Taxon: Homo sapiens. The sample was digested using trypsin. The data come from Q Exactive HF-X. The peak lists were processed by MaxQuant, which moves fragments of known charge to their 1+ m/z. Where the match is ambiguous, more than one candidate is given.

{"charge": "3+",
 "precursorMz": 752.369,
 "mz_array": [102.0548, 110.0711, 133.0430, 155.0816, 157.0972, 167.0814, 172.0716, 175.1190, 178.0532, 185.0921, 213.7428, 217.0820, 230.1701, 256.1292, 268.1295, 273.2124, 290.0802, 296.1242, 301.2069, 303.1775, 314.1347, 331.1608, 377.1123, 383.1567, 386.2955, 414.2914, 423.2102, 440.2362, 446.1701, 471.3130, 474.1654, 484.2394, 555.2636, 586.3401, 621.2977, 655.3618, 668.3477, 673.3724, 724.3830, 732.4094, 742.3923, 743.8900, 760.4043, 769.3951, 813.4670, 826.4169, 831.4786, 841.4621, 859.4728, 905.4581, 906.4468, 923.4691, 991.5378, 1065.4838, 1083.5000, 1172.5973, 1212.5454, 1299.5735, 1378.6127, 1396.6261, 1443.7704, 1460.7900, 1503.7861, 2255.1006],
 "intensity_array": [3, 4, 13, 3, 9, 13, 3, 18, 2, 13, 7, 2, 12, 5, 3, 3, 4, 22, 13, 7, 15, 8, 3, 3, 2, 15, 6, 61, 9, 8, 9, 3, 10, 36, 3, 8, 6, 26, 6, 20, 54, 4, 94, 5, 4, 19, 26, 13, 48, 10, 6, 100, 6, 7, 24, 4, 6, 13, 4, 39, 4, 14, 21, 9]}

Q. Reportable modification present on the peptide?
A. Yes, this peptide carries a TMT 6/10/11-plex tag on the N-terminus and carbamidomethylation on C11.

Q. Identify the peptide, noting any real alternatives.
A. (+229.16)-AIGDSSVPSEC(+57.02)PGTLDHQR, confident, 99%

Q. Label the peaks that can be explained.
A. 102.0548 = Imm-E; 110.0711 = Imm-H; 133.0430 = Imm-C(cam); 155.0816 = int(PG); 157.0972 = int(PS-CO); 167.0814 = int(PS-H2O); 175.1190 = y1; 185.0921 = int(PS); 217.0820 = int(SE); 230.1701 = cleaved tag; 256.1292 = int(PGT); 273.2124 = a1; 290.0802 = int(EC(+57.02)); 296.1242 = int(PSE-H2O); 301.2069 = b1; 303.1775 = y2; 314.1347 = int(PSE); 377.1123 = int(SEC(+57.02)); 386.2955 = a2; 414.2914 = b2; 423.2102 = y3-NH3; 440.2362 = y3; 471.3130 = b3; 474.1654 = int(PSEC(+57.02)); 484.2394 = int(PGTLD); 555.2636 = y4; 586.3401 = b4; 621.2977 = int(PGTLDH); 655.3618 = b5-H2O; 668.3477 = y5; 673.3724 = b5; 732.4094 = a6; 742.3923 = b6-H2O; 760.4043 = b6; 769.3951 = y6; 826.4169 = y7; 831.4786 = a7; 841.4621 = b7-H2O; 859.4728 = b7; 905.4581 = y8-H2O; 906.4468 = y8-NH3; 923.4691 = y8; 1065.4838 = y9-H2O; 1083.5000 = y9; 1172.5973 = b10; 1212.5454 = y10; 1299.5735 = y11; 1378.6127 = y12-H2O; 1396.6261 = y12; 2255.1006 = prec